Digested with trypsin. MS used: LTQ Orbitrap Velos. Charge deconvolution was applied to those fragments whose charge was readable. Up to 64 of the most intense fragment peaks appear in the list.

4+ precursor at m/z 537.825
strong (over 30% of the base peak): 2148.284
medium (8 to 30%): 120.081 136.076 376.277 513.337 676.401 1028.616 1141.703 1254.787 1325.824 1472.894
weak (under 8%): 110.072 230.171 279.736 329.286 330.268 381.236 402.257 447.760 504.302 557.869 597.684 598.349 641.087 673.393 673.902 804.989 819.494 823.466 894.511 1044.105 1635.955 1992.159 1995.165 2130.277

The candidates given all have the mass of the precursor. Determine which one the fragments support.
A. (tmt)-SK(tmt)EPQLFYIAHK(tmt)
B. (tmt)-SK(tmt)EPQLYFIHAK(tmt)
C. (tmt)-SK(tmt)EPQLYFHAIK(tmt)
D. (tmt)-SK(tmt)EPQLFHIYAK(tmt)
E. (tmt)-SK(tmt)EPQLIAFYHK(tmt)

The answer is E, (tmt)-SK(tmt)EPQLIAFYHK(tmt). b and y ion matches: 8 for A, 6 for B, 6 for C, 6 for D and 15 for E.

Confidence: secure, 99%
Ion assignments: y1+ 376.28, y2+ 513.34, y3+ 676.40, y4+ 823.47, y5+ 894.51, y5++ 447.76, y6++ 504.30, y9++ 673.39, b3++ 402.26, b5+ 1028.62, b6+ 1141.70, b7+ 1254.79, b8+ 1325.82, b9+ 1472.89, b10+ 1635.96, precursor+ 2148.28, immonium H 110.07, immonium F 120.08, immonium Y 136.08, whole tag 230.17